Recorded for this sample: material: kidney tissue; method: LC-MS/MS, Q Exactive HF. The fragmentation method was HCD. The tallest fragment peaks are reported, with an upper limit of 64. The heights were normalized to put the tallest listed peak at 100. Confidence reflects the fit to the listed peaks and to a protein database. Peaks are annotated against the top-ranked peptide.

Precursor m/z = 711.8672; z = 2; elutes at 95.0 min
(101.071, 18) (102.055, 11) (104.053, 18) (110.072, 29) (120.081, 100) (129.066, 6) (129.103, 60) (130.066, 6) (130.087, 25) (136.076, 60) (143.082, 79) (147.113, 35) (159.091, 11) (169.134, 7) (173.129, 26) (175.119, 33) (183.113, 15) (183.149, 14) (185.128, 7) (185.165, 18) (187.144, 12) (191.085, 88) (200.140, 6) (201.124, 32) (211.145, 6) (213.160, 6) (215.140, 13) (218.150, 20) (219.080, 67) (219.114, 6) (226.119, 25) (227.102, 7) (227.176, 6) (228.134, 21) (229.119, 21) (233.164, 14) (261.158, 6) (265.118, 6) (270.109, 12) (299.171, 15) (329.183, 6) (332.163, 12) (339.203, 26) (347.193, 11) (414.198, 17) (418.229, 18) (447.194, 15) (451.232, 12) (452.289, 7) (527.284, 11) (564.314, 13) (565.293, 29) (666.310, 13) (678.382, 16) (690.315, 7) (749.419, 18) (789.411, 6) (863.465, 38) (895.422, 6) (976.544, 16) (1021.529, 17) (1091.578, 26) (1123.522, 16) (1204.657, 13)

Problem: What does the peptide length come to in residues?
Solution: It contains 13 residues.

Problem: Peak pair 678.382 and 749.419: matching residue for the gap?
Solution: Spacing 71.037 -> alanine (A), residue mass 71.037.

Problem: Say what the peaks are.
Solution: y1+ = 147.113, y2+ = 218.150, y3+ = 347.193, y4+ = 418.229, y5+ = 565.293, y6+ = 678.382, y7+ = 749.419, y8+ = 863.465, y9+ = 976.544, y10+ = 1091.578, y11+ = 1204.657, b2+ = 219.080, b3+ = 332.163, b4+ = 447.194, y1-H2O+ = 129.103, y1-NH3+ = 130.087, y2-H2O+ = 200.140, y2-NH3+ = 201.124, y3-H2O+ = 329.183, a2+ = 191.085, int. AL = 185.128, int. FA = 219.114, int. IN = 228.134, int. LD = 229.119, int. LF-CO = 233.164, int. LF = 261.158, int. INA = 299.171, int. DINA = 414.198, imm(E) = 102.055, imm(M) = 104.053, imm(F) = 120.081

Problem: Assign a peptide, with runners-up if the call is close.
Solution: SMLDINALFAEAK (0.99)

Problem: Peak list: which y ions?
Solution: y1, y2, y3, y4, y5, y6, y7, y8, y9, y10 and y11.

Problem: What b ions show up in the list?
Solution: b2, b3 and b4.

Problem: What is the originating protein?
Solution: Biogenesis of lysosome-related organelles complex 1 subunit 6 (BLOC1S6, Q9UL45), residues 97 to 109.